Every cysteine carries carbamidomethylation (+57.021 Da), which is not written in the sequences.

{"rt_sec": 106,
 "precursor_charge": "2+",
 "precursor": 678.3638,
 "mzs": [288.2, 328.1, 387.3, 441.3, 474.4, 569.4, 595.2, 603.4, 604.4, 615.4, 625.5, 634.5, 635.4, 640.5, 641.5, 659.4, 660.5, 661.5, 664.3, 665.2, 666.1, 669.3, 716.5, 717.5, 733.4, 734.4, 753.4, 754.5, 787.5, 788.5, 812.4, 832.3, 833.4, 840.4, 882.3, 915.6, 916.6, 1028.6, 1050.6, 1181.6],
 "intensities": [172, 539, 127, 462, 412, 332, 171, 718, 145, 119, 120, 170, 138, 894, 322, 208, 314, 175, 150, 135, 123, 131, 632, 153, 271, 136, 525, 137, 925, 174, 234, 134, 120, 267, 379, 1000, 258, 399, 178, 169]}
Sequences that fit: {"(+26.02)-DWLQAIESVIR": "90%"}
Modified residues: an acetaldehyde adduct on the N-terminus | Monoisotopic mass: 1354.7245 Da | Precursor error: -8.4 ppm | Intensity explained: 72% | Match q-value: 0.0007 | Neutral mass: 1354.713 Da | Order not fixed by the main ion series: D1-W2
Fragment assignments:
| m/z | ion |
|---|---|
| 288.2 | y_2 |
| 328.1 | b_2 |
| 387.3 | y_3 |
| 441.3 | b_3 |
| 474.4 | y_4 |
| 569.4 | b_4 |
| 603.4 | y_5 |
| 604.4 | y_5 13C |
| 640.5 | b_5 |
| 641.5 | b_5 13C |
| 669.3 | prec-H2O(2+) |
| 716.5 | y_6 |
| 717.5 | y_6 13C |
| 753.4 | b_6 |
| 754.5 | b_6 13C |
| 787.5 | y_7 |
| 788.5 | y_7 13C |
| 915.6 | y_8 |
| 916.6 | y_8 13C |
| 1028.6 | y_9 |
| 1050.6 | b_9-H2O |
| 1181.6 | b_10 |

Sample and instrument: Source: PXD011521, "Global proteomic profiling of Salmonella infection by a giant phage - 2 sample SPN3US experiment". The protease used was trypsin. The instrument was LTQ Orbitrap Velos. Low-resolution MS/MS; allow 0.5 m/z on fragment masses.